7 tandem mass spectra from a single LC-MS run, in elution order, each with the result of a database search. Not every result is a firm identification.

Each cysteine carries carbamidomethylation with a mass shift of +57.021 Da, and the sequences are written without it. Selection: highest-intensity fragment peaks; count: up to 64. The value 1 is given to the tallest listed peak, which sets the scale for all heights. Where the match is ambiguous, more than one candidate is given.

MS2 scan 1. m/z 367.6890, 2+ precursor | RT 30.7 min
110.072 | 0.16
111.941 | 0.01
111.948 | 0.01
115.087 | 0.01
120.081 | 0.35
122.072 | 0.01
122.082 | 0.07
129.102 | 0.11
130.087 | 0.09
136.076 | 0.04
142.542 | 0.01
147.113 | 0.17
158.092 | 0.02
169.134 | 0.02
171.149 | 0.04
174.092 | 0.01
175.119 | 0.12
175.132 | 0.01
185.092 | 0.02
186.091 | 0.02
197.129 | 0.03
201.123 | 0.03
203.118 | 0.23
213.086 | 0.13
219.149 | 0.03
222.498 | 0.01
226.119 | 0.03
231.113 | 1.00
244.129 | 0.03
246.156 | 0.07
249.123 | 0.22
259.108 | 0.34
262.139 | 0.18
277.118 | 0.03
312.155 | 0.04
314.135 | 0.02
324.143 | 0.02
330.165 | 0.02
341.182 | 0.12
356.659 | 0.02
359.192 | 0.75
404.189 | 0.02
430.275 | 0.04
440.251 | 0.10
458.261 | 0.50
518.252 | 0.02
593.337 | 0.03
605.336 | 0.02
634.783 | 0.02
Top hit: [+42.0106]-SFVPDK [99%]
Modified residues: acetylation on the N-terminus
Error: -1.6 ppm
Intensity explained: 60%
Ions assigned: y1 (147.113), y2 (262.139), y3 (359.192), y4 (458.261), b2 (277.118), y1-H2O (129.102), y1-NH3 (130.087), y2-H2O (244.129), y3-H2O (341.182), y4-H2O (440.251), b2-H2O (259.108), a2 (249.123), int(VP-CO) (169.134), int(PD-CO) (185.092), int(VP) (197.129), int(PD) (213.086), int(VPD) (312.155), Imm-F (120.081)

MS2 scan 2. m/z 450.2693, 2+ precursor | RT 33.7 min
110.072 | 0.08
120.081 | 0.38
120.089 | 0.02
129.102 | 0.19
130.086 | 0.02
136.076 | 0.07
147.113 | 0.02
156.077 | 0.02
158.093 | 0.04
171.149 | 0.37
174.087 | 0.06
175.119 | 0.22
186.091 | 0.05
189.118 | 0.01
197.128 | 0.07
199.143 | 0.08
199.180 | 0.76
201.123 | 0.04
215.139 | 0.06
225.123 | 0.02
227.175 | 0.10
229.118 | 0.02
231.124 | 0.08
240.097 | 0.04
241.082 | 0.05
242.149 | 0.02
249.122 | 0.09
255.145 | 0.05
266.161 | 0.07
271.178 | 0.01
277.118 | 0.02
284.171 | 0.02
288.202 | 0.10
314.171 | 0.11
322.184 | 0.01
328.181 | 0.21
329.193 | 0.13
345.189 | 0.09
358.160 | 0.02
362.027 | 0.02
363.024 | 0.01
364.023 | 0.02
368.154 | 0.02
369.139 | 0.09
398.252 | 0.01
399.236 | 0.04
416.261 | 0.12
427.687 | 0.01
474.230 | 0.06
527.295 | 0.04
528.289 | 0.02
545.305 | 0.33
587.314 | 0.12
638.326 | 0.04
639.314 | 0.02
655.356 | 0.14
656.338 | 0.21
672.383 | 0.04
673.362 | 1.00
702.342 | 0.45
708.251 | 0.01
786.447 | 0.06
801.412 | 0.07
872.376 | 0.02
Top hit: LIQEQLR [50%] / LLQEQLR [50%]
These differ only by I and L, which have the same mass.
Ions assigned, taking the likeliest candidate: y1 (175.119), y2 (288.202), y3 (416.261), y4 (545.305), y5 (673.362), y6 (786.447), b2 (227.175), y1-NH3 (158.093), y2-NH3 (271.178), y3-H2O (398.252), y3-NH3 (399.236), y4-H2O (527.295), y5-H2O (655.356), y5-NH3 (656.338), y5-H2O++ (328.181), a2 (199.180), int(IQ) (242.149)

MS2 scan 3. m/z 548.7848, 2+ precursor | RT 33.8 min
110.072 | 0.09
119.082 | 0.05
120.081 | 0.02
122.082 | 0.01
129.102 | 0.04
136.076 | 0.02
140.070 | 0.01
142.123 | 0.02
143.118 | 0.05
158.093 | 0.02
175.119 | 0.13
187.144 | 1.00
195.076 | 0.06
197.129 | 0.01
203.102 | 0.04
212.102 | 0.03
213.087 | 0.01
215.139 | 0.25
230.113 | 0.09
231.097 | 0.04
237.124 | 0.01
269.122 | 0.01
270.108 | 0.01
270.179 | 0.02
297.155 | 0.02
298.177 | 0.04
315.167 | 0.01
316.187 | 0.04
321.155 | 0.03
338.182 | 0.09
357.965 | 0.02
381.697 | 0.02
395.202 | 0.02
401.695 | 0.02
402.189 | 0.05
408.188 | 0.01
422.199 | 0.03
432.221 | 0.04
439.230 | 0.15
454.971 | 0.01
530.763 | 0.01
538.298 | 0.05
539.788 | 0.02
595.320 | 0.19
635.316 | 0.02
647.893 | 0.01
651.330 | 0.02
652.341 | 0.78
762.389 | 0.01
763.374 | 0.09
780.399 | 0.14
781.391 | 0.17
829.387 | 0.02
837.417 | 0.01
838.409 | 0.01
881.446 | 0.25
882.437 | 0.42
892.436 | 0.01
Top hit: TLTQ[+0.9840]GGVTYR [98%]
Modified residues: deamidation on Q4
Error: -0.9 ppm
Intensity explained: 75%
Ions assigned: y1 (175.119), y2 (338.182), y3 (439.230), y4 (538.298), y5 (595.320), y6 (652.341), y7 (781.391), y8 (882.437), b2 (215.139), b3 (316.187), y1-NH3 (158.093), y2-NH3 (321.155), y3-NH3 (422.199), y6-NH3 (635.316), y7-H2O (763.374), b2-H2O (197.129), b3-H2O (298.177), a2 (187.144), int(TQ[+0.9840]-CO) (203.102), int(TQ[+0.9840]-H2O) (213.087), int(TQ[+0.9840]) (231.097), int(GGVT) (315.167), Imm-Y (136.076)

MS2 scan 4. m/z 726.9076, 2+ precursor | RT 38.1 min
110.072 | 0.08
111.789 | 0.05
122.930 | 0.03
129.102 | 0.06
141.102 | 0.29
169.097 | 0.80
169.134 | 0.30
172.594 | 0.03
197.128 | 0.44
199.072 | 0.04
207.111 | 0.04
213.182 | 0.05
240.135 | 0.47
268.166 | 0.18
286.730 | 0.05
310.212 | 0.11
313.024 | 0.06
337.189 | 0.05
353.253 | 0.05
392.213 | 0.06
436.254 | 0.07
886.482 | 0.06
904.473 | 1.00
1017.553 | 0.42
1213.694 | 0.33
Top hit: PAAPVLPTNTVSSAK [90%]
Modified residues: none
Error: +1.6 ppm
Intensity explained: 89%
Ions assigned: y4 (392.213), y9 (904.473), y10 (1017.553), y12 (1213.694), b2 (169.097), b3 (240.135), b4 (337.189), b5 (436.254), y1-H2O (129.102), a2 (141.102), int(PV-CO) (169.134), int(PV) (197.128), int(APV) (268.166), int(PVL) (310.212)

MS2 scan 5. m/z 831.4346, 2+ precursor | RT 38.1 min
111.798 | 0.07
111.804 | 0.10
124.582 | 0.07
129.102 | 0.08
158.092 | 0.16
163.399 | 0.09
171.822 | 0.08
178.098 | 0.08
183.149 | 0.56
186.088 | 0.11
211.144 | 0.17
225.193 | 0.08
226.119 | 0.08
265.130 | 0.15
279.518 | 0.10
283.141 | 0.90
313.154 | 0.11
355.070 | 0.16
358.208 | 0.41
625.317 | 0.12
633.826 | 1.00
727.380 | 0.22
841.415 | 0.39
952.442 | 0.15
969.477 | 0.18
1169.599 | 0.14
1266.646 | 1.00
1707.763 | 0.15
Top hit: NAPLPSLQNGPNTPNK [99%]
Modified residues: none
Error: +0.8 ppm
Intensity explained: 85%
Ions assigned: y3 (358.208), y7 (727.380), y8 (841.415), y9 (969.477), y11 (1169.599), y12 (1266.646), y12++ (633.826), b2 (186.088), b3 (283.141), y1-H2O (129.102), y9-NH3 (952.442), y12-NH3++ (625.317), b3-H2O (265.130), a2 (158.092), int(PL-CO) (183.149), int(PL) (211.144), int(PNT) (313.154)

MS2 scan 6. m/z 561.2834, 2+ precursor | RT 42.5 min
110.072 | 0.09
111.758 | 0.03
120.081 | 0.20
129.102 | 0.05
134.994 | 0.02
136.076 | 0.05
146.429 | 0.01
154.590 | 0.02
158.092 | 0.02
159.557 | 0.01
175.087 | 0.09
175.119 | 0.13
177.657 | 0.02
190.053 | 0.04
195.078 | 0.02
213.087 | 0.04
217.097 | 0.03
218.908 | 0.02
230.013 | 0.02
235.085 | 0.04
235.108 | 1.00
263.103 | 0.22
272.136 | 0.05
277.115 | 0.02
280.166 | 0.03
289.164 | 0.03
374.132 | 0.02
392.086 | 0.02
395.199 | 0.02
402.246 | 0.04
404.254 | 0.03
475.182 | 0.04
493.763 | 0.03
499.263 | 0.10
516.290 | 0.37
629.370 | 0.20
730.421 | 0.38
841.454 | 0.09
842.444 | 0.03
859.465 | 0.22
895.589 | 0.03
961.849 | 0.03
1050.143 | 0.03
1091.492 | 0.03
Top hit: DFQ[+0.9840]TINLNR [99%]
Modified residues: deamidation on Q3
Error: +0.9 ppm
Intensity explained: 78%
Ions assigned: y1 (175.119), y2 (289.164), y3 (402.246), y4 (516.290), y5 (629.370), y6 (730.421), y7 (859.465), b2 (263.103), y1-NH3 (158.092), y2-NH3 (272.136), y4-NH3 (499.263), y7-H2O (841.454), y7-NH3 (842.444), b3-H2O (374.132), b4-H2O (475.182), a2 (235.108), Imm-F (120.081)

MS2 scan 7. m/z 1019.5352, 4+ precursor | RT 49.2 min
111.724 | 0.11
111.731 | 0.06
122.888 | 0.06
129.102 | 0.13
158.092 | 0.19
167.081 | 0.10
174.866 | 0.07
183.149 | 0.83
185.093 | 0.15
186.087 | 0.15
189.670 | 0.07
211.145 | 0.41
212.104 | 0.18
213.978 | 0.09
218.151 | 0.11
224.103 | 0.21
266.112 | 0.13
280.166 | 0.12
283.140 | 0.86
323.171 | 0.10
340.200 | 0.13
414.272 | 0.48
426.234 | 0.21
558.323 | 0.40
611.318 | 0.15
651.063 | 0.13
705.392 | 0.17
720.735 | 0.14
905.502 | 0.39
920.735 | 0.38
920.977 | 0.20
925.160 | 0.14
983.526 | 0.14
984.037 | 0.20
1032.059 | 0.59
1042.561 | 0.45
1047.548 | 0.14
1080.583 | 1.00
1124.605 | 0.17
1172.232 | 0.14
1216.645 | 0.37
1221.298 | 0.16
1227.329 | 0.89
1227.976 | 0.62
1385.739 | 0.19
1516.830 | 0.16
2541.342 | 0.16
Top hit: NAPLPSLQNGPNTPNKPSSPPPPQQFVVQHSLFGSPVAK with an M+1 precursor [85%]
Modified residues: none
Intensity explained: 64%
Ions assigned: y2 (218.151), y4 (414.272), y6 (558.323), y7 (705.392), y9 (905.502), y10 (1042.561), y18++ (983.526), y19++ (1032.059), y20++ (1080.583), y20+++ (720.735), y26++ (1385.739), b2 (186.087), b3 (283.140), y1-H2O (129.102), y24-H2O (2541.342), b3-NH3 (266.112), a2 (158.092), int(PS-H2O) (167.081), int(PL-CO) (183.149), int(PS) (185.093), int(PL) (211.145), int(PN) (212.104), int(PPQ) (323.171), int(PNK) (340.200), int(PSLQ) (426.234), int(PNKPSS) (611.318)

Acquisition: This one is from Homo sapiens. Peptides were generated by digestion with trypsin. Frag. method: HCD.